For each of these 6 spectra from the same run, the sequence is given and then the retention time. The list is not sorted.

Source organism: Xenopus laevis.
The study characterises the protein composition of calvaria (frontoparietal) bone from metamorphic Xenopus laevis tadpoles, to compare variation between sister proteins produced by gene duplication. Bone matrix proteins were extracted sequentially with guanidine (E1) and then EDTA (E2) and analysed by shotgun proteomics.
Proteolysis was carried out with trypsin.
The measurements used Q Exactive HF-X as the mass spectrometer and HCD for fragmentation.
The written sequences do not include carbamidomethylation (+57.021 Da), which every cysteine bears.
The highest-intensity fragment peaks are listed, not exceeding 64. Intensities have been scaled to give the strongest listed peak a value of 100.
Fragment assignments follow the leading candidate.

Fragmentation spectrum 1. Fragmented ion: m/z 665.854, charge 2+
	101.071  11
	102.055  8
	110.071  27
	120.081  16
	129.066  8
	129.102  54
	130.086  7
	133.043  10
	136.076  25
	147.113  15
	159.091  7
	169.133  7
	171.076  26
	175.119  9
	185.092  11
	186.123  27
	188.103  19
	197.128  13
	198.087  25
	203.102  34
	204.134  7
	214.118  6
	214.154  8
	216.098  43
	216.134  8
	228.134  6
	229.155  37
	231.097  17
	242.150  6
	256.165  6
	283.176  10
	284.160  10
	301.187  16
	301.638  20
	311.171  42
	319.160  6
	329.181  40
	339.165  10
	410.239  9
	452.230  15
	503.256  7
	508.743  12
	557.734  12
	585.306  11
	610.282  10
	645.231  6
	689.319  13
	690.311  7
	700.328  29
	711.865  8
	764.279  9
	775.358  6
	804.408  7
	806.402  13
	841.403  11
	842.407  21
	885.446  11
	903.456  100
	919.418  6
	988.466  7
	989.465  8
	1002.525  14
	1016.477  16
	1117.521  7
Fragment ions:
mz,ion
101.07,imm Q
129.10,y1-H2O
130.09,y1-NH3
136.08,imm Y
147.11,y1
186.12,y2-H2O
188.10,a2
198.09,b2-H2O
204.13,y2
216.10,b2
301.19,a3
311.17,b3-H2O
319.16,y3
329.18,b3
410.24,b4-H2O
452.23,y8++
585.31,int. PPVYQ
610.28,y5
700.33,int. PPVYQN[Deamidated]
806.40,y7
903.46,y8
1002.53,y9
Ranked matches:
1. NTIVPPVYQN[Deamidated]GK (99%)
Elution time: 29.5 minutes

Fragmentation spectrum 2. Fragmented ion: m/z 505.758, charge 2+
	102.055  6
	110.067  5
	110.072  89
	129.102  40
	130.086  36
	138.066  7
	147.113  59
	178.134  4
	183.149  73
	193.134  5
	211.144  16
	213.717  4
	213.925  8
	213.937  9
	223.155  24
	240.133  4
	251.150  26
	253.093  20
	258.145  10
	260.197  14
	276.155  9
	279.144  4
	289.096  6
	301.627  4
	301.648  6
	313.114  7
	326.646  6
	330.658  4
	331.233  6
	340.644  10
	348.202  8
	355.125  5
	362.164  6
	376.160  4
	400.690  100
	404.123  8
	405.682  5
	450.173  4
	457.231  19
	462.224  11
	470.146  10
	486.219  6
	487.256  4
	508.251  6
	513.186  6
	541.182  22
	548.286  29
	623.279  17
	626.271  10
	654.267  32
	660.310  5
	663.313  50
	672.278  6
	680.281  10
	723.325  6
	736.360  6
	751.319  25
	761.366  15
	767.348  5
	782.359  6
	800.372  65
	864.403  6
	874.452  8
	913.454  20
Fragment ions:
mz,ion
110.07,imm H
129.10,y1-H2O
130.09,y1-NH3
147.11,y1
183.15,a2
193.13,b2-H2O
211.14,b2
223.16,int. LH-CO
251.15,int. LH
253.09,int. HD
260.20,y2
289.10,int. GCA
331.23,y3
340.64,b6++
348.20,b3
376.16,b7++
400.69,y7++
404.12,int. DGCA
457.23,y8++
470.15,int. HDGC
548.29,y5
663.31,y6
680.28,b6
723.33,a7
751.32,b7
782.36,y7-H2O
800.37,y7
864.40,b8
913.45,y8
Ranked matches:
1. PLHDGCALK (99%)
Elution time: 13.7 minutes

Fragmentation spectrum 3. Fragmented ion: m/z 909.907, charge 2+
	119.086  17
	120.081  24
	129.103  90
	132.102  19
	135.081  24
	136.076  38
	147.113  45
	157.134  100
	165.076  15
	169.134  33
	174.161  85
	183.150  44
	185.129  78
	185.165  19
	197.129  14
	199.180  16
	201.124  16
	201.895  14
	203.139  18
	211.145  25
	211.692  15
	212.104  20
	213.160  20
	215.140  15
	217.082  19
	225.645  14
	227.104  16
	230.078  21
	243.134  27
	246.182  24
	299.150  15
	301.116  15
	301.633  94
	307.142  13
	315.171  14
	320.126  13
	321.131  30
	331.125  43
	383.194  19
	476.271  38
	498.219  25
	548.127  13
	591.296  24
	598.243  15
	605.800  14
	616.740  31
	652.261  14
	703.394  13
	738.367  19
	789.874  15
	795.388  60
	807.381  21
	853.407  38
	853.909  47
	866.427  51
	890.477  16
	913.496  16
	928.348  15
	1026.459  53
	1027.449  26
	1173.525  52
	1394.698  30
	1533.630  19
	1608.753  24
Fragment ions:
mz,ion
120.08,imm F
129.10,y1-H2O
147.11,y1
157.13,a2
185.13,b2
246.18,y2
320.13,int. GFD
331.13,int. TDN
383.19,b4-H2O
476.27,y4
498.22,b5-NH3
591.30,y5
738.37,y6
795.39,y7
866.43,y8
1026.46,y9
1173.53,y10
1533.63,y13
Ranked matches:
1. AITDNMFCAGFDTEVK (99%)
Elution time: 48.7 minutes

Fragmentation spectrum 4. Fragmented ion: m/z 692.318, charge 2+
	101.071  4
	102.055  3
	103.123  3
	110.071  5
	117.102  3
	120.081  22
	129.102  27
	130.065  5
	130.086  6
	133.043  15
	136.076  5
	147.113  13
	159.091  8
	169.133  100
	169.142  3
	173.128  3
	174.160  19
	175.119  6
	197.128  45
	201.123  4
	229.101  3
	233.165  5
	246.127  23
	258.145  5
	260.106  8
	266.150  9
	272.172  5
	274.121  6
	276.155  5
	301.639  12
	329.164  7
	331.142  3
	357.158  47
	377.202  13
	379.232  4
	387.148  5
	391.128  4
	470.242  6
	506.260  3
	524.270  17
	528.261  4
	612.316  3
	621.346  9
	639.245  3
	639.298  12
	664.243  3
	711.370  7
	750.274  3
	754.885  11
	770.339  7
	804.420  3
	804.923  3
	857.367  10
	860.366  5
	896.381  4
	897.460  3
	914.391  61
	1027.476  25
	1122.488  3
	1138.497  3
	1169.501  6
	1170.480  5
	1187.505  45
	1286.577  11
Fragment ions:
mz,ion
102.06,imm E
120.08,imm F
129.10,y1-H2O
130.09,y1-NH3
133.04,imm C(cam)
147.11,y1
169.13,a2
197.13,b2
246.13,int. CI-CO
258.15,y2-H2O
260.11,int. VC
274.12,int. CI
276.16,y2
329.16,a3
331.14,int. CIG
357.16,b3
377.20,y3
391.13,int. GSMD
470.24,b4
506.26,y4-H2O
524.27,y4
639.30,y5
770.34,y6
857.37,y7
860.37,b8
896.38,y8-H2O
914.39,y8
1027.48,y9
1169.50,y10-H2O
1170.48,y10-NH3
1187.51,y10
1286.58,y11
Ranked matches:
1. PVCIGSMDFTEK (99%)
Elution time: 38.1 minutes

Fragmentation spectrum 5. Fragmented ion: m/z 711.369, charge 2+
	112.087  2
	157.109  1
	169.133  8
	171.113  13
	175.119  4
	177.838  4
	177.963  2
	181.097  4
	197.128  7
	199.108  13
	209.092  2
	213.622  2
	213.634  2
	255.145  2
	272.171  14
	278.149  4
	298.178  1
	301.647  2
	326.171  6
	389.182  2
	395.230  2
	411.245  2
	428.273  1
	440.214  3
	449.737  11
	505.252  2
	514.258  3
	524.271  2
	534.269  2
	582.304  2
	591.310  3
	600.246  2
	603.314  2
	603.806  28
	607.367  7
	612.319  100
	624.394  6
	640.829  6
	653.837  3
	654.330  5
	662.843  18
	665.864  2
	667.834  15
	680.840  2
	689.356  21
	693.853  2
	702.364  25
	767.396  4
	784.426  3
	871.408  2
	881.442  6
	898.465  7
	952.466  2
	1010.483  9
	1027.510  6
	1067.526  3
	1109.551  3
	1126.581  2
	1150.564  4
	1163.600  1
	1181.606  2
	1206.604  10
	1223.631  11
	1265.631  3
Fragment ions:
mz,ion
112.09,imm R-NH3
157.11,y1-H2O
169.13,int. PV-CO
171.11,a2
175.12,y1
181.10,b2-H2O
197.13,int. PV
199.11,b2
255.15,y2-NH3
272.17,y2
278.15,b3-H2O
298.18,int. TPV
326.17,int. PVE
395.23,b4
411.25,y3-NH3
428.27,y3
440.21,int. PVEN
449.74,y7++
505.25,y8-H2O++
514.26,y8++
524.27,b5
600.25,int. PVENC
603.31,y10-H2O++
603.81,y10-NH3++
607.37,y5-NH3
612.32,y10++
624.39,y5
653.84,y11-H2O++
654.33,y11-NH3++
662.84,y11++
702.36,p-H2O++
767.40,y6-NH3
784.43,y6
881.44,y7-NH3
898.47,y7
1010.48,y8-NH3
1027.51,y8
1109.55,y9-NH3
1126.58,y9
1150.56,b10
1206.60,y10-NH3
1223.63,y10
Ranked matches:
1. PTPVENCPVRPR (99%)
Elution time: 44.2 minutes

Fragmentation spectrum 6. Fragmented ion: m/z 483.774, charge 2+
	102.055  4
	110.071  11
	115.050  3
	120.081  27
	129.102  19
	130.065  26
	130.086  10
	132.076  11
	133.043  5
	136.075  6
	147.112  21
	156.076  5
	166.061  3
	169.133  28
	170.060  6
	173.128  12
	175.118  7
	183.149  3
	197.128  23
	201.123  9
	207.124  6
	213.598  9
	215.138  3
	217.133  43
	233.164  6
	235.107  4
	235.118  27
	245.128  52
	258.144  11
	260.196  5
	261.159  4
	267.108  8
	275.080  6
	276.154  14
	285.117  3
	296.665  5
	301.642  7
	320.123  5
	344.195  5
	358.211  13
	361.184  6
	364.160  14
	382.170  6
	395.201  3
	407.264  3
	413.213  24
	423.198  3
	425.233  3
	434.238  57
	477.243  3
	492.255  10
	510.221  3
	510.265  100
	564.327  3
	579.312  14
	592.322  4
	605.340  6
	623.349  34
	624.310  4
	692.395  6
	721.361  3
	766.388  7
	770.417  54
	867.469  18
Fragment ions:
mz,ion
102.06,imm E
110.07,imm H
120.08,imm F
129.10,y1-H2O
130.09,y1-NH3
147.11,y1
169.13,a2
197.13,b2
207.12,int. PH-CO
217.13,int. PF-CO
233.16,int. FL-CO
235.12,int. PH
245.13,int. PF
258.14,y2-H2O
261.16,int. FL
267.11,int. HE
276.15,y2
344.20,b3
358.21,int. PFL
364.16,int. PHE
395.20,y3-H2O
413.21,y3
425.23,y7-H2O++
434.24,y7++
477.24,int. LPHE
492.26,y4-H2O
510.27,y4
592.32,int. PFLPH
605.34,y5-H2O
623.35,y5
721.36,int. PFLPHE
770.42,y6
867.47,y7
Ranked matches:
1. VPFLPHEK (99%)
Elution time: 35.7 minutes